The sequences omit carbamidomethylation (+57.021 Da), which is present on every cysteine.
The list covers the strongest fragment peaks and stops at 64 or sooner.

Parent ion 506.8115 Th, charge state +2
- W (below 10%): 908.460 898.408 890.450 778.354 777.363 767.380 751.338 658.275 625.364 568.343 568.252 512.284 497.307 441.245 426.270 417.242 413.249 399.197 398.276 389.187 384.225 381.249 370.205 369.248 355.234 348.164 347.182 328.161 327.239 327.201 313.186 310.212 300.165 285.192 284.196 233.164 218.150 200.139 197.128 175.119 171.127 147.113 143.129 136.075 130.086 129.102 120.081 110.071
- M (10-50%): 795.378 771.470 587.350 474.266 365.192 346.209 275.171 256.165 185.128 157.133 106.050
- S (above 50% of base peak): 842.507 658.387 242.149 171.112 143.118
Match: AVALALGAAGAK [confident]
Modifications: none
Chemical formula: C45H81N13O13
Error: +0.8 ppm
Source protein: 3-oxoacyl-[acyl-carrier-protein] reductase (AXG93_1593s1770, A0A176WM52)
Residues: 114-125
Organism: Marchantia polymorpha
Neutral mass: 1011.608 Da
Order taken from the database: A1-V2
Assignments: y1-H2O = 129.102, y1-NH3 = 130.086, a2 = 143.118, y1 = 147.113, internal AL-CO = 157.133, b2 = 171.112, internal AL = 185.128, y2-H2O = 200.139, y2 = 218.150, b3 = 242.149, internal ALA = 256.165, y3 = 275.171, internal VAL = 284.196, internal ALGA = 313.186, a4 = 327.239, y4 = 346.209, b4 = 355.234, internal ALAL = 369.248, a5 = 398.276, y10-NH3^2+ = 413.249, y5 = 417.242, b5 = 426.270, y6 = 474.266, y7 = 587.350, y8 = 658.387, y9 = 771.470, y10 = 842.507

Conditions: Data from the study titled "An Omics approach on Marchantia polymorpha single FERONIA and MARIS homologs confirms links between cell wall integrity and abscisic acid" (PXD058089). The specimen is from Marchantia polymorpha. Sample details: run type: fraction series; material: thallus with rhizoids; pooled conditions: Tak-1, Tak-2, Mpfer-1, Mpmri-1; extract: strong cation exchange fractionation; fraction: SCX fraction 6. The proteins underwent trypsin digestion. Instrument: Q Exactive Plus; fragmentation: HCD.